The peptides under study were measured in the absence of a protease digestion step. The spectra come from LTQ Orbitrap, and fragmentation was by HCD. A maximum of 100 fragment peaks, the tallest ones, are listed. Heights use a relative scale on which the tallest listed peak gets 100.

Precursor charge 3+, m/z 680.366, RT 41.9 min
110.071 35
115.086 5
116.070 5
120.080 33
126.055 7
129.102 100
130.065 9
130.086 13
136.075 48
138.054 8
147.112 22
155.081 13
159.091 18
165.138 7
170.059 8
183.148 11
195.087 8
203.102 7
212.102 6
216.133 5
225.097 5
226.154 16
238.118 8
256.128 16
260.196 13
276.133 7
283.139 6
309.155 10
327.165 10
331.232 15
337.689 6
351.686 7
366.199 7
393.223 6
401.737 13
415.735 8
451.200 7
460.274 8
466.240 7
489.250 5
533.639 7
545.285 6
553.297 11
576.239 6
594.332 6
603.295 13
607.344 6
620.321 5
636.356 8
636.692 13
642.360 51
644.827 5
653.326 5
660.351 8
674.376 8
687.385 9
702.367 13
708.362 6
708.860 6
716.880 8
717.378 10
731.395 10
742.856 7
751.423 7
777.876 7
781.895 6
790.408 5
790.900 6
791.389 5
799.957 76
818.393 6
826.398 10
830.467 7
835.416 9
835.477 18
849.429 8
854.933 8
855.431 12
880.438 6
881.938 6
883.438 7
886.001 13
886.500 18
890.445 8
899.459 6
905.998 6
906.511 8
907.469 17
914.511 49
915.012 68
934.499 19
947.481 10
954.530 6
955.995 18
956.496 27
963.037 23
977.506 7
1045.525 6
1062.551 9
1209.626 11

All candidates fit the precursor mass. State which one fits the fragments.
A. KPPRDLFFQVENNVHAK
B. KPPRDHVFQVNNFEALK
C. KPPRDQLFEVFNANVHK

The peptide is KPPRDHVFQVNNFEALK (B).

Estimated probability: 0.99
What each peak is: 147.112: y1, 260.196: y2, 331.232: y3, 460.274: y4, 607.344: y5, 934.499: y8, 1062.551: y9, 1209.626: y10, 907.469: y15^2+, 955.995: y16^2+, 226.154: b2, 594.332: b5, 731.395: b6, 366.199: b6^2+, 830.467: b7, 415.735: b7^2+, 553.297: b9^2+, 716.880: b12^2+, 790.408: b13^2+, 854.933: b14^2+, 890.445: b15^2+, 129.102: y1-18, 130.086: y1-17, 818.393: y7-17, 1045.525: y9-17, 947.481: y16-17^2+, 708.362: b12-17^2+, 781.895: b13-17^2+, 881.938: b15-17^2+, 466.240: int. PPRD, 603.295: int. PPRDH, 702.367: int. PPRDHV, 110.071: immonium H, 120.080: immonium F, 708.860: b12-17^2+ isotope, 717.378: b12^2+ isotope, 855.431: b14^2+ isotope, 956.496: y16^2+ isotope